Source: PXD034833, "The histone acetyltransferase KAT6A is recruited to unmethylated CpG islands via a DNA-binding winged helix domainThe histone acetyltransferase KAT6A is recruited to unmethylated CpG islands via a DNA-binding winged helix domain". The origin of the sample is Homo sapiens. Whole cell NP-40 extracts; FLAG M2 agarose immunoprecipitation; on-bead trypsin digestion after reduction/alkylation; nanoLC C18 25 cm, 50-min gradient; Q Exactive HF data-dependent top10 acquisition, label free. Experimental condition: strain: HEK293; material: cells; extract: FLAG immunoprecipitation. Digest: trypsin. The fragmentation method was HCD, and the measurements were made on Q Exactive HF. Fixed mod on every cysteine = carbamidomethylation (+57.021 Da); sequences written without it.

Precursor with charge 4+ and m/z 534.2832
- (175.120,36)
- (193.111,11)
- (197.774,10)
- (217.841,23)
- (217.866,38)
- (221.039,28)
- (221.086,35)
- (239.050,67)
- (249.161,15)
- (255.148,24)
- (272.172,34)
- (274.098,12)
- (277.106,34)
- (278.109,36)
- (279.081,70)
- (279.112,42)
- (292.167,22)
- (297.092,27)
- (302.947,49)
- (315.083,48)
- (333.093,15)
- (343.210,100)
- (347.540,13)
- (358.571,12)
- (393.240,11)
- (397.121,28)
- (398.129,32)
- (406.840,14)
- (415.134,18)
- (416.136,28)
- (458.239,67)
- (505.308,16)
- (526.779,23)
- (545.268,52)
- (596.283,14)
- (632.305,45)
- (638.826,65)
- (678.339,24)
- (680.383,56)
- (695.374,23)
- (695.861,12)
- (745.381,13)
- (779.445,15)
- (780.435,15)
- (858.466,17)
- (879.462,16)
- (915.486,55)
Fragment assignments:
* 343.210 = y3+
* 458.239 = y4+
* 638.826 = b12++
* 680.383 = b6+
* 915.486 = y9+
* 545.268 = y5+
* 632.305 = y6+
* 175.120 = y1+
* 272.172 = y2+
* 255.148 = y2-NH3+
* 678.339 = y13++
* 526.779 = y10++
* 695.374 = b13++
* 292.167 = internal-YK
* 858.466 = y8+
* 779.445 = b7+
* 745.381 = y7+
Best candidate: GAYKIFVMATHGLLSSDAPR
Assignment confidence: 99%
Other contenders: nothing close
PTMs: none
Formula: C96H152N26O27S
Theoretical neutral mass: 2133.1041 Da
Precursor mass error: -0.2 ppm
Explained intensity: 46%
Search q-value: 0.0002
Species: Homo sapiens
Observed mass: 2133.104 Da